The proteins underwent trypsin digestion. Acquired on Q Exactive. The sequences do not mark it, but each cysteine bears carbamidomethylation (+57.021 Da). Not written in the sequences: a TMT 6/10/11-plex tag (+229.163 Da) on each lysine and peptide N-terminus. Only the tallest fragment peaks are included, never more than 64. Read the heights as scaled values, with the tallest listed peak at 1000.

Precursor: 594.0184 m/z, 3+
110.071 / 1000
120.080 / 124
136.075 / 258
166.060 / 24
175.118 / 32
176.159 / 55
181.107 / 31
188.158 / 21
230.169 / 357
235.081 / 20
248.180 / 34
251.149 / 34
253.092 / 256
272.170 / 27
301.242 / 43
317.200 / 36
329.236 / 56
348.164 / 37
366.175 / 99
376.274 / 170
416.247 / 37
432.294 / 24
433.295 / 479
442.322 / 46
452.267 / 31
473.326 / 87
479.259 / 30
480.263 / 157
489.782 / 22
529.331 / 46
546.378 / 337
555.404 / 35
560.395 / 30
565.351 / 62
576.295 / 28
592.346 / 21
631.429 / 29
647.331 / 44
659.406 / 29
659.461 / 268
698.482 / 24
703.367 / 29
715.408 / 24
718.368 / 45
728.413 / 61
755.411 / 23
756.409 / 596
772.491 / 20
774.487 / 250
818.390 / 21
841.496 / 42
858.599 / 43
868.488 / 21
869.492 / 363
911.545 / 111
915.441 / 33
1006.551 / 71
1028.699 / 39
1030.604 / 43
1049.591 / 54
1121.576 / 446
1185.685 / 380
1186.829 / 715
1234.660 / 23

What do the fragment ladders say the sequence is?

The precursor ion at m/z 594.0184 carries charge 3+, so its neutral mass is 1779.033 Da.

Stepping through the y ions from the C-terminus, beginning from water plus a proton (19.018):
y1 376.274: +357.256 = K(+229.16)
y2 433.295: +57.021 = G
y3 546.378: +113.083 = L/I
y4 659.461: +113.083 = L/I
y5 774.487: +115.026 = D
y6 911.545: +137.058 = H
Last y -> MH+ (whole peptide): 868.50 = a gap (residues unknown)

b series, read from the N-terminus, beginning at a proton (1.007):
b1 317.200: +316.193 = S with the terminal +229.16
b2 480.263: +163.063 = Y
b4 756.409: +276.146 = a gap that may be L/I + Y (this step gives no order)
b5 869.492: +113.083 = L/I
b6 1006.551: +137.059 = H
b7 1121.576: +115.025 = D
b8 1234.660: +113.084 = L/I
Gap between the last b ion and the whole peptide (MH+, less water): 527.37 = a gap (residues unknown)

Sequence with mass gaps: SY(276.146 Da)LHDLLGK. L is written for L/I.

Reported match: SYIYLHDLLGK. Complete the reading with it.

IY accounts for the 276.146 gap (calc. 276.147).
Peptide mass: 1779.034 Da (calculated).

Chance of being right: 99%
Fragment matches:
* 110.07 = H immonium
* 136.08 = Y immonium
* 230.17 = intact tag
* 251.15 = int(LH)
* 253.09 = int(HD)
* 317.20 = b1
* 366.18 = int(LHD)
* 376.27 = y1
* 433.30 = y2
* 452.27 = a2
* 479.26 = int(LHDL)
* 480.26 = b2
* 546.38 = y3
* 565.35 = a3
* 659.46 = y4
* 728.41 = a4
* 756.41 = b4
* 774.49 = y5
* 841.50 = a5
* 869.49 = b5
* 911.55 = y6
* 1006.55 = b6
* 1121.58 = b7
* 1234.66 = b8